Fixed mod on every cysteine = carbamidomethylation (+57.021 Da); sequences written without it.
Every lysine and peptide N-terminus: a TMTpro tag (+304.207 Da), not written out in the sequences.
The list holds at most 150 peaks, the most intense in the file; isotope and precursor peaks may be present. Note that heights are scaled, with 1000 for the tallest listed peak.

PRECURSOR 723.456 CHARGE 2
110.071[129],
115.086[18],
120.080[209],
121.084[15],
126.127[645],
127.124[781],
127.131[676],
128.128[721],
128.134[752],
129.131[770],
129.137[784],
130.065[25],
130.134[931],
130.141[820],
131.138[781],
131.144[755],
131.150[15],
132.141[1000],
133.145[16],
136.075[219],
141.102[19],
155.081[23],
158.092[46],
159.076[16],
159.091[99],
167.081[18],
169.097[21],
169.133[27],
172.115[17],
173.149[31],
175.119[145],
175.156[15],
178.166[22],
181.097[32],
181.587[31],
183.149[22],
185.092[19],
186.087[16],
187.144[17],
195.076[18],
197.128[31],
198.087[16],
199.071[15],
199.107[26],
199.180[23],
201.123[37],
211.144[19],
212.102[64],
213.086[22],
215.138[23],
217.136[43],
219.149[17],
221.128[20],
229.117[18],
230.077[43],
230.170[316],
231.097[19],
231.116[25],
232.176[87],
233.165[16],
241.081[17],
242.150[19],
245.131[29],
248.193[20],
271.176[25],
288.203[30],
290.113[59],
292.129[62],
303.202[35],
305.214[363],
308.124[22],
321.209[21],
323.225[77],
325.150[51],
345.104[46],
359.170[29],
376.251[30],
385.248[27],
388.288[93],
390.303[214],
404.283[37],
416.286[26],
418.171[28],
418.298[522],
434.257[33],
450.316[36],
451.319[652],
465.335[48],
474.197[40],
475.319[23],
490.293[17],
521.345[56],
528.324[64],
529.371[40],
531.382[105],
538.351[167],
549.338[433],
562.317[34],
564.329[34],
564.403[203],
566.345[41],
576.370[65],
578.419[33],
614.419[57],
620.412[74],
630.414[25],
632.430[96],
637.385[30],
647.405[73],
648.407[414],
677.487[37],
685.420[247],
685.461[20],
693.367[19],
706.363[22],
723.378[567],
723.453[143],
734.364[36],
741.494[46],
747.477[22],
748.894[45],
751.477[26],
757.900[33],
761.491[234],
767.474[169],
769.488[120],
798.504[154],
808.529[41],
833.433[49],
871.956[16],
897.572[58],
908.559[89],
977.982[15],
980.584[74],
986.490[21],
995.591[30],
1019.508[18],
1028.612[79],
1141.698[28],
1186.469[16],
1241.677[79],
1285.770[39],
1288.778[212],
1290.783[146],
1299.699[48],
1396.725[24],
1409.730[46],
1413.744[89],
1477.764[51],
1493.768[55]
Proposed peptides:
* LMVIFSK, probability 99%
Modified residues: only the fixed ones | Intensity explained: 69% | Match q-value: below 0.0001 | Residues whose order the peaks leave open: none
Peaks accounted for: F immonium = 120.080, F immonium iso1 = 121.084, reporter = 126.127, reporter = 127.124, reporter = 127.131, reporter = 128.128, reporter = 128.134, reporter = 129.131, reporter = 129.137, reporter = 130.134, reporter = 130.141, reporter = 131.138, reporter = 131.144, reporter = 131.150, reporter = 132.141, reporter = 133.145, internal MV = 231.116, intact tag = 305.214, a1 = 390.303, b1 = 418.298, y1 = 451.319, a2 = 521.345, y2 = 538.351, b2 = 549.338, a3 = 620.412, b3 = 648.407, y3 = 685.420, precursor++ = 723.453, b4 = 761.491, y4 = 798.504, y5 = 897.572, b5 = 908.559, b6 = 995.591, y6 = 1028.612

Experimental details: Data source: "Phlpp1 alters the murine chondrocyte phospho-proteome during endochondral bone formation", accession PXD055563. The sample was prepared from Mus musculus. Sample details: material: chondrocytes; extract: total protein (unenriched); fraction: 09. The enzyme used for digestion was trypsin. The data come from Orbitrap Fusion Lumos.